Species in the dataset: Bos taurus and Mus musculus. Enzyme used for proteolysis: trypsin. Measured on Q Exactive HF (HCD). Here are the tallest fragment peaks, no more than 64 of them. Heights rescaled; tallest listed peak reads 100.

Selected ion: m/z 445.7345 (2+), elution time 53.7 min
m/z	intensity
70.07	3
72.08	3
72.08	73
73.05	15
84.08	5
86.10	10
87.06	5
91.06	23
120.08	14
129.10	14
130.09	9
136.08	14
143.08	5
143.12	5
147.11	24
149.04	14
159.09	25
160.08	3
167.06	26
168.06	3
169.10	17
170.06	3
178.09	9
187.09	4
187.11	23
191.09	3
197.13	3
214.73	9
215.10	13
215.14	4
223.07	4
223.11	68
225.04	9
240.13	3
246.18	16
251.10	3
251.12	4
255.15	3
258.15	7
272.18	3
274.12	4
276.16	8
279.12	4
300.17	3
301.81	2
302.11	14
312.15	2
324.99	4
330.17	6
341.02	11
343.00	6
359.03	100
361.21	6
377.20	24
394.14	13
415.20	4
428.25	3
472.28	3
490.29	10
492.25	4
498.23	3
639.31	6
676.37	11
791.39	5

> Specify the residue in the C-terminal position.
Lysine, K.

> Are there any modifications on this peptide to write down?
No, none.

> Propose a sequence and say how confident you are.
{"VDWLTEK": 0.99}

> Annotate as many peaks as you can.
immonium V = 72.08, immonium K-NH3 = 84.08, immonium L/I = 86.10, y1-H2O = 129.10, y1-NH3 = 130.09, y1 = 147.11, immonium W = 159.09, a2 = 187.11, b2 = 215.10, y2-H2O = 258.15, y2 = 276.16, y5-NH3++ = 330.17, y3 = 377.20, int(DWL) = 415.20, y4-H2O = 472.28, y4 = 490.29, y5 = 676.37, y6 = 791.39

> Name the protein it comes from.
Eukaryotic initiation factor 4A-I (EIF4A1, Q3SZ54, Bos taurus), residues 285 to 291 (other genes whose proteins hold it: 7).

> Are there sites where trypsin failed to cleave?
Missed sites: 0.